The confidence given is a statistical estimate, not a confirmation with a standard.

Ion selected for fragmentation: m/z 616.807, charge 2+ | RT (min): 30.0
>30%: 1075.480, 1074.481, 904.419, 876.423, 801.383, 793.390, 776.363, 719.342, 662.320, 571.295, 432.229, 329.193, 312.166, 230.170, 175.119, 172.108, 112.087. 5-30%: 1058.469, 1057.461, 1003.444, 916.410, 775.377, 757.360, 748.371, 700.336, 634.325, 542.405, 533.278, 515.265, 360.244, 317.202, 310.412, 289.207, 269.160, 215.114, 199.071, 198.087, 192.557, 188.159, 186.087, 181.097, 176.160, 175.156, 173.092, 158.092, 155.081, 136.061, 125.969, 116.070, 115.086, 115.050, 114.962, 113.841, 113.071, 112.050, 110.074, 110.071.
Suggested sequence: [TMT6plex]-SDTEGGQPGR
P(correct): 99%
Elemental formula: C46[13C]4H82N15[15N]O20
Theoretical neutral mass: 1231.5996 Da
Intensity explained: 65%
Bonds covered: 8 of 9
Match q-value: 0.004
From protein: Apoptotic chromatin condensation inducer in the nucleus (ACIN1, Q9UKV3)
Residues: 838-847
Protein's organism: Homo sapiens
Peak labels:
| m/z | ion |
|---|---|
| 112.087 | imm R-NH3 |
| 115.050 | internal-GG |
| 155.081 | internal-PG |
| 158.092 | y1-NH3 |
| 175.119 | y1 |
| 186.087 | internal-GQ |
| 215.114 | y2-NH3 |
| 230.170 | whole tag |
| 289.207 | a1 |
| 312.166 | y3-NH3 |
| 317.202 | b1 |
| 329.193 | y3 |
| 432.229 | b2 |
| 515.265 | b3-H2O |
| 533.278 | b3 |
| 571.295 | y6 |
| 634.325 | a4 |
| 662.320 | b4 |
| 700.336 | y7 |
| 719.342 | b5 |
| 748.371 | a6 |
| 776.363 | b6 |
| 801.383 | y8 |
| 876.423 | a7 |
| 904.419 | b7 |
| 916.410 | y9 |

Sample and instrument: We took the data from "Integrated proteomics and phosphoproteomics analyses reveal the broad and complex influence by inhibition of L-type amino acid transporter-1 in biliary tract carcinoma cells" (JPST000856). The material is from Homo sapiens. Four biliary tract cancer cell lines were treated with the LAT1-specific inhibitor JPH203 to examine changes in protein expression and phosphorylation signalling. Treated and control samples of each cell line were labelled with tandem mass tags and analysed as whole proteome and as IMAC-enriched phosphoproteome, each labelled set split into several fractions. The sample: strain: KKU-100; material: biliary tract cancer cells; extract: whole proteome. Digestion of the proteins employed trypsin. Source instrument: Q Exactive.